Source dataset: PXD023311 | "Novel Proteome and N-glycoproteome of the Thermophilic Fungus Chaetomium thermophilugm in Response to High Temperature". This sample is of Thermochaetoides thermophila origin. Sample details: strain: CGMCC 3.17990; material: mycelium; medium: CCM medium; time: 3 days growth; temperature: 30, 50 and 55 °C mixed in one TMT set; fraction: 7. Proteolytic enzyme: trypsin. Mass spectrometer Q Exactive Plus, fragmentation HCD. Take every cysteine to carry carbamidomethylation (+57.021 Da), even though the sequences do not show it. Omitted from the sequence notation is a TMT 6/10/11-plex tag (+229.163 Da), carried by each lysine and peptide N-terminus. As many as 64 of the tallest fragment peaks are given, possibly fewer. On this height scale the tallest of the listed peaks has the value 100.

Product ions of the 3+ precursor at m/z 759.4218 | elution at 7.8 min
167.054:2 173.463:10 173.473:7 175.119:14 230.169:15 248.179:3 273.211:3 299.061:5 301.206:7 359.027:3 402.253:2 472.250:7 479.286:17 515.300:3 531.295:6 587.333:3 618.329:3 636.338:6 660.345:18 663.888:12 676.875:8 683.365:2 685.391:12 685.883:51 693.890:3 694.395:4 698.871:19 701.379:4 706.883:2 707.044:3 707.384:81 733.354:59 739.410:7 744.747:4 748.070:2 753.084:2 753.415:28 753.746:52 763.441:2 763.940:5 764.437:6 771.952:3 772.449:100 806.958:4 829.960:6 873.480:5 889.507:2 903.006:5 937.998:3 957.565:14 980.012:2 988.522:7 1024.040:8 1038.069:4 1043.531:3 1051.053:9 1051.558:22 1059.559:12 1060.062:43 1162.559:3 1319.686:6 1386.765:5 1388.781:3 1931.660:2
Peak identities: 175.12 [y1]; 472.25 [y4]; 957.57 [y6]; 479.29 [y6(2+)]; 772.45 [y10(2+)]; 829.96 [y11(2+)]; 873.48 [y12(2+)]; 938.00 [y13(2+)]; 988.52 [y14(2+)]; 301.21 [b1]; 402.25 [b2]; 531.30 [b3]; 618.33 [b4]; 733.35 [b5]; 1319.69 [b9]; 660.35 [b9(2+)]; 903.01 [b11(2+)]; 1051.56 [b14(2+)]; 763.44 [y10-18(2+)]; 763.94 [y10-17(2+)]; 980.01 [y14-17(2+)]; 273.21 [a1]; 753.42 [p-18(3+)]; 753.75 [p-17(3+)]; 587.33 [internal N[Deamidated]GGK]; 230.17 [whole tag]; 764.44 [y10-17(2+) 13C]
Proposed sequence: ATESN[Deamidated]GGKDQKPAER
How sure: 0.99
Monoisotopic mass: 2275.2377 Da | Share of listed intensity explained: 54% | Backbone bonds with an ion: 8 of 14 | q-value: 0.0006 | Source protein: Uncharacterized protein (CTHT_0055160, G0SBX7) | Location: 163-177 | Taxon: Chaetomium thermophilum